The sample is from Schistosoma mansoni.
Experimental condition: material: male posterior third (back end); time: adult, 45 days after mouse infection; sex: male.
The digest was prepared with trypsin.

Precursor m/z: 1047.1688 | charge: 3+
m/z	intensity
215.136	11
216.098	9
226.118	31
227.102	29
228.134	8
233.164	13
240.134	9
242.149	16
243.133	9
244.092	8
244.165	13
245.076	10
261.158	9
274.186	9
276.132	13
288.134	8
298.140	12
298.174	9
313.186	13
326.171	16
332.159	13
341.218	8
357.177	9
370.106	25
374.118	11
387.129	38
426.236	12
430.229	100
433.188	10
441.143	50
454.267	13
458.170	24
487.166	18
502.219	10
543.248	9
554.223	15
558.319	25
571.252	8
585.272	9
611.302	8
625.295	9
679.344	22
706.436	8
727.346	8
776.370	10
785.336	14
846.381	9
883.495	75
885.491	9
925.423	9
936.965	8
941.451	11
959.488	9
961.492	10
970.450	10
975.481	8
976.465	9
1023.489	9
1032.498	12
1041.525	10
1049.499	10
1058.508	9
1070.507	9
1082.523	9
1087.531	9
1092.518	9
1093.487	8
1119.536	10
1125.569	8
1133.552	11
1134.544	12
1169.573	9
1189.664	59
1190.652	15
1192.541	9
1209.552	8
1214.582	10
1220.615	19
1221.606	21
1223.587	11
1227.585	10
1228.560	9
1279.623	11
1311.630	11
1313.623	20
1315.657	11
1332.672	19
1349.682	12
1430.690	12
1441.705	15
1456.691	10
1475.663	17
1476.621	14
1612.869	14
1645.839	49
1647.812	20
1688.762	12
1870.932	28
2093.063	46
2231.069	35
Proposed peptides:
#1 VIFSAEEFC[+57.0215]WPQPSLQSSYPEVKPGEK	90%
Mods: carbamidomethylation on C9
Elemental formula: C144H211N33O44S
Calculated monoisotopic mass: 3138.5008 Da
Backbone bonds with an ion: 8 of 26
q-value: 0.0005
Species: Schistosoma mansoni
Fragment assignments: 430.23 (y4); 558.32 (y5); 776.37 (b7); 883.50 (y8); 1220.62 (y11); 1311.63 (y22 2+); 1645.84 (y15); 1870.93 (y17)